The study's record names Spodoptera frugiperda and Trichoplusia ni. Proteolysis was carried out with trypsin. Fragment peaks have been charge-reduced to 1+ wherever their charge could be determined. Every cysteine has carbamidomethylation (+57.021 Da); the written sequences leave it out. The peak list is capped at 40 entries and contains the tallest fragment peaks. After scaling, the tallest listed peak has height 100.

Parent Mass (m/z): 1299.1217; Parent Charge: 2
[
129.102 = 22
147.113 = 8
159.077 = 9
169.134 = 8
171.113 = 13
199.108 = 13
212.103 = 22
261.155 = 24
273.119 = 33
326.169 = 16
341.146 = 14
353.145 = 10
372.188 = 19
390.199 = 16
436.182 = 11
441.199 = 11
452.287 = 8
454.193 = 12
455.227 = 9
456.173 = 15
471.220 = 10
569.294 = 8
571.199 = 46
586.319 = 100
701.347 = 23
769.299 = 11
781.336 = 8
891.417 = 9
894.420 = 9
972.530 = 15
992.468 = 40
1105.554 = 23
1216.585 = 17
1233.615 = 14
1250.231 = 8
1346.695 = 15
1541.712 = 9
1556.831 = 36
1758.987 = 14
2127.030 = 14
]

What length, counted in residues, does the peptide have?
The peptide has 23 residues.

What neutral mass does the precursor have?
The neutral mass is 2596.229 Da, from (m/z − 1.00728) × 2.

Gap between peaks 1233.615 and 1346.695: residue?
The spacing of 113.080 matches leucine or isoleucine (L/I), whose residue mass is 113.084.

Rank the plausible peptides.
TGNPTPNEDDPLLQITW(kyn)DPVENK - fairly confident

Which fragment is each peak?
| m/z | ion |
|---|---|
| 586.319 | y5 |
| 571.199 | int(PNEDD) |
| 992.468 | y8 |
| 1556.831 | y13 |
| 273.119 | b3 |
| 261.155 | y2 |
| 701.347 | y6 |
| 1105.554 | y9 |
| 129.102 | y1-H2O |
| 212.103 | int(NP) |
| 372.188 | y3-H2O |
| 1216.585 | y10-NH3 |
| 390.199 | y3 |
| 326.169 | int(DPL) |
| 456.173 | int(PNED) |
| 1346.695 | y11 |
| 341.146 | int(PNE) |
| 2127.030 | y18 |
| 1233.615 | y10 |
| 199.108 | int(PT) |
| 171.113 | int(PT-CO) |
| 454.193 | b5-NH3 |
| 441.199 | int(DDPL) |
| 353.145 | b4-NH3 |
| 471.220 | b5 |
| 159.077 | b2 |
| 891.417 | y7 |
| 452.287 | int(PLLQ) |
| 569.294 | y5-NH3 |
| 147.113 | y1 |

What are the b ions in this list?
b2, b3 and b5.

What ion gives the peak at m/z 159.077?
m/z 159.077 corresponds to b2, i.e. the first 2 residues (TG), charge 1+.